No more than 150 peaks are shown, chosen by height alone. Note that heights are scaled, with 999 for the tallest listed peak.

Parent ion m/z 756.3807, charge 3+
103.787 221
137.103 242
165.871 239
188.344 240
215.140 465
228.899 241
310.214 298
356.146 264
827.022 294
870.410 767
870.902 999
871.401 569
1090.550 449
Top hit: LTITVPEEYMGDIMGDLNKK
Probability: 60%
Other candidates: -
Measured neutral mass: 2266.120 Da
What each peak is: y10 at 1090.550; y15++ at 870.410; b2 at 215.140; b3-H2O at 310.214; internal-PEE at 356.146

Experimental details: Derived from Eubacterium maltosivorans. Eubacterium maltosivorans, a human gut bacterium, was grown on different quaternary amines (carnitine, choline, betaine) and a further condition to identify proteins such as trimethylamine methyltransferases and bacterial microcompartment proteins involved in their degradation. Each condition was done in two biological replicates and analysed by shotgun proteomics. Conditions of this sample: material: cells; medium: basal medium with 2.5 g/L peptone and 2.5 g/L yeast extract; treatment: carnitine; dose: 20 mM; time: late exponential phase. Digestion of the proteins employed trypsin. Recorded with HCD fragmentation (instrument: Orbitrap Exploris 480).